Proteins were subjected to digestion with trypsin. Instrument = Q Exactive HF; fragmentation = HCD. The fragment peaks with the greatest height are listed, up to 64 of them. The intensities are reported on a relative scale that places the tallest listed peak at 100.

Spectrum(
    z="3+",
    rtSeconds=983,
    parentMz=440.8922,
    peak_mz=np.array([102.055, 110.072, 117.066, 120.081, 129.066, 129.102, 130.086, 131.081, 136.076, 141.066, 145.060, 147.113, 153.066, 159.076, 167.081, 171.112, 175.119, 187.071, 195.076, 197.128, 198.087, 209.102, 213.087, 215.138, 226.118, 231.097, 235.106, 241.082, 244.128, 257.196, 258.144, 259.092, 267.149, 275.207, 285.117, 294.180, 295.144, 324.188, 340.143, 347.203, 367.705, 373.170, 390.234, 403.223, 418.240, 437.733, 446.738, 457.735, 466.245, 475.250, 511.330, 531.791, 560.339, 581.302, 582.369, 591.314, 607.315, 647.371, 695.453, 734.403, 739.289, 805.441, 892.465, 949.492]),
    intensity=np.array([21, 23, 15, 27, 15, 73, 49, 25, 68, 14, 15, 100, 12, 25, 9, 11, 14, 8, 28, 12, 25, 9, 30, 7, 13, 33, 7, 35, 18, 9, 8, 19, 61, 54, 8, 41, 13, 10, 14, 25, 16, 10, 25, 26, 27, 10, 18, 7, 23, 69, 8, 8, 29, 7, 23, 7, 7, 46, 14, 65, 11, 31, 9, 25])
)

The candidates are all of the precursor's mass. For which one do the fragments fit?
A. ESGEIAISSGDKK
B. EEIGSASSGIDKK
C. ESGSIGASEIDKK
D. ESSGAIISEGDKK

The answer is EEIGSASSGIDKK, option B.

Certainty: firm, 99%
What each peak is:
y1	147.113
y1-H2O	129.102
y10^2+	475.250
y7	734.403
y2	275.207
y1-NH3	130.086
y6	647.371
b2-H2O	241.082
a2	231.097
y8	805.441
y5	560.339
y8^2+	403.223
y3	390.234
SA-CO internal	131.081
y10	949.492
SA internal	159.076
y10-H2O^2+	466.245
a1	102.055
b2	259.092
y9^2+	446.738
DK internal	244.128
y7^2+	367.705
GS internal	145.060
GS-CO internal	117.066
SA-H2O internal	141.066
IG internal	171.112
y9-H2O^2+	437.733
SGID internal	373.170
y6^2+	324.188
y2-H2O	257.196
y9	892.465
y11^2+	531.791
IGS internal	258.144